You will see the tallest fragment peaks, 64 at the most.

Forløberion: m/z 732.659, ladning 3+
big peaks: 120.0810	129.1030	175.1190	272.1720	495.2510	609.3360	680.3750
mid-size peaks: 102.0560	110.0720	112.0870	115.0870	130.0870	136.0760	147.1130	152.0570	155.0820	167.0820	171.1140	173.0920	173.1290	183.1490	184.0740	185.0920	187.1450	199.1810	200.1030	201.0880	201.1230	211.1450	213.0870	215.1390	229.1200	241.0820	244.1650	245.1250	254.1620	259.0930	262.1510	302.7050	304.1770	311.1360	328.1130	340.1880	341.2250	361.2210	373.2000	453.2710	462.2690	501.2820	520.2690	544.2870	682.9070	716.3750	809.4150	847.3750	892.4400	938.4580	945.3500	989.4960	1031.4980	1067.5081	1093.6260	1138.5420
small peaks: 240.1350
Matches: {"RFS(+79.97)FPDDIAEEEAFTVSR": 0.99}
Calculated mass: 2194.9572 Da
Matched intensity: 41%
Backbone bonds with an ion: 12 of 17
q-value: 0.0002
Measured neutral mass: 2194.955 Da
Order not shown by the fragments: R1-F2, S3-D7
What each peak is: y1 at 175.1190; y2 at 262.1510; y3 at 361.2210; y4 at 462.2690; y5 at 609.3360; y6 at 680.3750; y7 at 809.4150; y8 at 938.4580; y9 at 1067.5081; y10 at 1138.5420; b2 at 304.1770; b7 at 945.3500; y2-17 at 245.1250; b3-98 at 373.2000; b4-98 at 520.2690; b7-98 at 847.3750; b9-98 at 1031.4980; internal PDD at 328.1130; imm. E at 102.0560; imm. R-17 at 112.0870; imm. F at 120.0810

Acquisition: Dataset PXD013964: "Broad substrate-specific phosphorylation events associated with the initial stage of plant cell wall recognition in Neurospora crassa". The sample was sourced from Neurospora crassa. Sample conditions: strain: FGSC 2489; genotype: wild type; medium: Vogel's salts, pre-grown on 2% sucrose; treatment: cellobiose; dose: 0.5%; time: 2 minute; extract: IMAC phosphopeptide enrichment. Digestion protease: trypsin. Measurements were performed with Q Exactive as the instrument.